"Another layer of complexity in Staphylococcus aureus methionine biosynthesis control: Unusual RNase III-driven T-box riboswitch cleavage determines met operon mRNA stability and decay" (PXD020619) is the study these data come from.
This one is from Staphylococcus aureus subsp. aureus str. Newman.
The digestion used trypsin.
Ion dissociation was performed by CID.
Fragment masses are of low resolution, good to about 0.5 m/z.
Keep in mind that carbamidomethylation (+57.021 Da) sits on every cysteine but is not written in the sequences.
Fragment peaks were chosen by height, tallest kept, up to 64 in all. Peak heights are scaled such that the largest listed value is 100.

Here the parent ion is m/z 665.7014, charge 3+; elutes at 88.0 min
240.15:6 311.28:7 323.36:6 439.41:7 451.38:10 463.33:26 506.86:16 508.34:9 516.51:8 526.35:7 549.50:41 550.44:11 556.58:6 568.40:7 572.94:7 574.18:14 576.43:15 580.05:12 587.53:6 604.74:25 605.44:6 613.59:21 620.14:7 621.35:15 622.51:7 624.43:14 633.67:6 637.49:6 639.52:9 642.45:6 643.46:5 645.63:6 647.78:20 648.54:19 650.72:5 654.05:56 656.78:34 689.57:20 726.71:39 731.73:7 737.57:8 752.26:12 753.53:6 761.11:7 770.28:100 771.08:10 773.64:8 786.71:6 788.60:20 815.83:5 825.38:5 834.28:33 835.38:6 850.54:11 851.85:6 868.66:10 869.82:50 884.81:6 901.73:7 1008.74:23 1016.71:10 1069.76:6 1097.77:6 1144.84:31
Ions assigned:
323.36  y5++
451.38  y7++ +KQ
1097.77  y9+ +PV
549.50  y9++
613.59  y10++ +Q
726.71  y12++ +LI
834.28  y14++ +QS
869.82  y15++ +A
580.05  y15+++
240.15  b2-H2O+
752.26  b7-H2O+
770.28  y13++ or b7+
Peptide call: EQAQSLIQPVKQEILDR - near certain
Mods: none | Intensity explained: 36% | Cleavages seen: 7 of 16 | Taxon: Staphylococcus aureus | Measured neutral mass: 1994.082 Da